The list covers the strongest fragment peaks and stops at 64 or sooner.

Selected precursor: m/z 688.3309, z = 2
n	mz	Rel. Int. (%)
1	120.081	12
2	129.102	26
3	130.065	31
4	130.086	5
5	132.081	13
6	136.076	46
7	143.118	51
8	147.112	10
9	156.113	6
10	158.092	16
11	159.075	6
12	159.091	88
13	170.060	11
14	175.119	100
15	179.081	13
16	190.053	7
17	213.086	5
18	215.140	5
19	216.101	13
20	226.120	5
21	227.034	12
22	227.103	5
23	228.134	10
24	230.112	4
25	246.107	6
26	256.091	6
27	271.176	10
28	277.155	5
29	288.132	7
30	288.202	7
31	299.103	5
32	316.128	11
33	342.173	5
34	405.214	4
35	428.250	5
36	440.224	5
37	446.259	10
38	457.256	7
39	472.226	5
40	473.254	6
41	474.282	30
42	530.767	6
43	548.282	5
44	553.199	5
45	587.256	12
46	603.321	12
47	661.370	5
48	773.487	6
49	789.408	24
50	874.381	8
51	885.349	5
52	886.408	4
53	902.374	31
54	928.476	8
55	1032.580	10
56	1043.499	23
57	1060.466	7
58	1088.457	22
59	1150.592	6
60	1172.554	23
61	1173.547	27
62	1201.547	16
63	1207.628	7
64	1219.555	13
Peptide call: WEDRWEWLR (confidence 99%)
Calculated mass: 1374.6469 Da
Mass error: +0.2 ppm
Explained intensity: 56%
Protein match: Spectrin beta chain, non-erythrocytic 1 (SPTBN1, Q01082)
Observed mass: 1374.647 Da
Interpreted peaks:
158.092 y1-NH3
159.091 imm(W)
175.119 y1
271.176 y2-NH3
288.132 a2
288.202 y2
316.128 b2
457.256 y3-NH3
472.226 int(RWE)
473.254 y6 2+
474.282 y3
530.767 y7 2+
587.256 b4
603.321 y4
789.408 y5
874.381 a6
885.349 b6-NH3
902.374 b6
928.476 y6-NH3
1043.499 y7-NH3
1060.466 a7
1088.457 b7
1172.554 y8-NH3
1173.547 a8
1201.547 b8

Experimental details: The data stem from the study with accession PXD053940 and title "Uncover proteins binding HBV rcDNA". The sample was obtained from Homo sapiens. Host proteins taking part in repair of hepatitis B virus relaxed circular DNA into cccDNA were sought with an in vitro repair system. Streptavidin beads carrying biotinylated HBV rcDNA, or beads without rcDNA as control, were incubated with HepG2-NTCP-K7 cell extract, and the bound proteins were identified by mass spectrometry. The sample: strain: HepG2-NTCP-K7; material: cell extract; time: 5 min; extract: streptavidin bead pull-down, urea elution. The proteins underwent trypsin digestion. Peptides were fragmented with HCD and the spectra were recorded on Orbitrap Exploris 480.